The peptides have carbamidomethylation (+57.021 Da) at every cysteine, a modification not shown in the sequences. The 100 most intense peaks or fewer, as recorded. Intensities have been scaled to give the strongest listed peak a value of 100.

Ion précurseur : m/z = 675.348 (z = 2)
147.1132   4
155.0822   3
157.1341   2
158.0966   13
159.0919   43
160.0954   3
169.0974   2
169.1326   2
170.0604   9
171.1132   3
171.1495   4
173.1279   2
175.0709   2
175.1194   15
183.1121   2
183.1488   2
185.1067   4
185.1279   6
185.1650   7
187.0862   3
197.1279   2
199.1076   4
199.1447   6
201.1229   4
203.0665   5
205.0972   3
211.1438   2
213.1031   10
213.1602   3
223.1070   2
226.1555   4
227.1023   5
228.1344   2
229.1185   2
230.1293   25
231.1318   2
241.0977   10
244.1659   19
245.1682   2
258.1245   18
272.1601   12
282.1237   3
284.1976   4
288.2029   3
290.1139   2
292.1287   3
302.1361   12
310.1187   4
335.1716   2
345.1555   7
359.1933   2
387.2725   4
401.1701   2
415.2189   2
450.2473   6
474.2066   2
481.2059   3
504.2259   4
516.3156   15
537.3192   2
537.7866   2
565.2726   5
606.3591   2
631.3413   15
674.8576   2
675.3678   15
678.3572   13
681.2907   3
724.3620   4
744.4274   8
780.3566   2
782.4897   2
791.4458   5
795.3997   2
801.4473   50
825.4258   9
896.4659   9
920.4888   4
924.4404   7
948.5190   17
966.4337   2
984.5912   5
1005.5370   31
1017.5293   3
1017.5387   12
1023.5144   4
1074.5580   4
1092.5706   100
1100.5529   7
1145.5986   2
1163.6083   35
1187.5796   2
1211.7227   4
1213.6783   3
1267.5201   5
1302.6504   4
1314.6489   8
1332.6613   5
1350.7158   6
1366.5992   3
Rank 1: WASGFGLDEVLR
Confidence: 99%
Runners-up: -
Chemical formula: C62H92N16O18 | Backbone bonds with an ion: 11 of 11 | Taxon: Streptomyces rimosus | Precursor neutral mass: 1348.681 Da | Residues the ladder does not order: none
Fragment ions:
imm(W): 159.0919
imm(W) isotope: 160.0954
internal GL: 171.1132
y1: 175.1194
internal VL-CO: 185.1650
internal LD-CO: 201.1229
internal GF: 205.0972
internal VL: 213.1602
internal LD: 229.1185
a2: 230.1293
a2 isotope: 231.1318
b2: 258.1245
y2: 288.2029
internal SGF: 292.1287
b3: 345.1555
y3: 387.2725
y4: 516.3156
y10-H2O++: 537.7866
y5: 631.3413
y6: 744.4274
y7: 801.4473
y8: 948.5190
y9: 1005.5370
y10-H2O: 1074.5580
y10: 1092.5706
y11-H2O: 1145.5986
y11: 1163.6083

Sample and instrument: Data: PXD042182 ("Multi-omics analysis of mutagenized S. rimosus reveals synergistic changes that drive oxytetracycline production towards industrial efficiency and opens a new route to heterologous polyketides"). Sample origin: Streptomyces rimosus subsp. rimosus. Conditions of this sample: material: cells. Digested with trypsin. Mass spectrometer used: Q Exactive HF. Processing: isotope clusters collapsed and converted to charge 1; other peaks left as measured.